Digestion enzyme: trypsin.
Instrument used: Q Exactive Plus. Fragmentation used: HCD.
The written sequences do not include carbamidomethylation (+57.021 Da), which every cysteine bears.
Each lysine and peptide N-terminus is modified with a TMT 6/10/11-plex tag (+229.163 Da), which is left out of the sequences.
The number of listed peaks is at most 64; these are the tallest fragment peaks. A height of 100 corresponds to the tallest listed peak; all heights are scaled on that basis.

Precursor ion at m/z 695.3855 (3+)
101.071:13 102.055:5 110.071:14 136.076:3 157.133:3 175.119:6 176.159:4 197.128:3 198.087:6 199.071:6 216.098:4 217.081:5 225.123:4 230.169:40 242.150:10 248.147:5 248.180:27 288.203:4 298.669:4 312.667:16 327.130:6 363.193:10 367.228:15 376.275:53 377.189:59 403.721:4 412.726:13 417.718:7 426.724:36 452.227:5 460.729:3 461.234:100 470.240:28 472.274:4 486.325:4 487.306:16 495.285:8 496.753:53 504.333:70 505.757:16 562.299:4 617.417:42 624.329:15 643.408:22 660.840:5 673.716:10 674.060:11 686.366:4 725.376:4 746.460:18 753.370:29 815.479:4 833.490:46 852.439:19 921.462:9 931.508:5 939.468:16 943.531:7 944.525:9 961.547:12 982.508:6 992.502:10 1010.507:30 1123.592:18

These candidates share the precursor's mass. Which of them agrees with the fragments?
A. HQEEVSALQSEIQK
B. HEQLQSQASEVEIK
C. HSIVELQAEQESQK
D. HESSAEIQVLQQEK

(A)

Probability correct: 99%
Matched peaks: 101.07 -> imm(Q); 102.06 -> imm(E); 110.07 -> imm(H); 198.09 -> int(QS-H2O); 199.07 -> int(SE-H2O); 216.10 -> int(QS); 217.08 -> int(SE); 230.17 -> whole tag; 242.15 -> int(LQ); 248.15 -> b2++; 312.67 -> b3++; 367.23 -> b1; 376.28 -> y1; 377.19 -> b4++; 417.72 -> b5-H2O++; 426.72 -> b5++; 461.23 -> b6-H2O++; 470.24 -> b6++; 472.27 -> y6-H2O++; 486.33 -> y2-H2O; 487.31 -> y2-NH3; 495.29 -> b2; 496.75 -> b7-H2O++; 504.33 -> y2; 505.76 -> b7++; 562.30 -> b8++; 617.42 -> y3; 624.33 -> b3; 660.84 -> b10-H2O++; 725.38 -> a4; 746.46 -> y4; 753.37 -> b4; 815.48 -> y5-H2O; 833.49 -> y5; 852.44 -> b5; 921.46 -> b6-H2O; 939.47 -> b6; 943.53 -> y6-H2O; 944.53 -> y6-NH3; 961.55 -> y6; 982.51 -> a7; 992.50 -> b7-H2O; 1010.51 -> b7; 1123.59 -> b8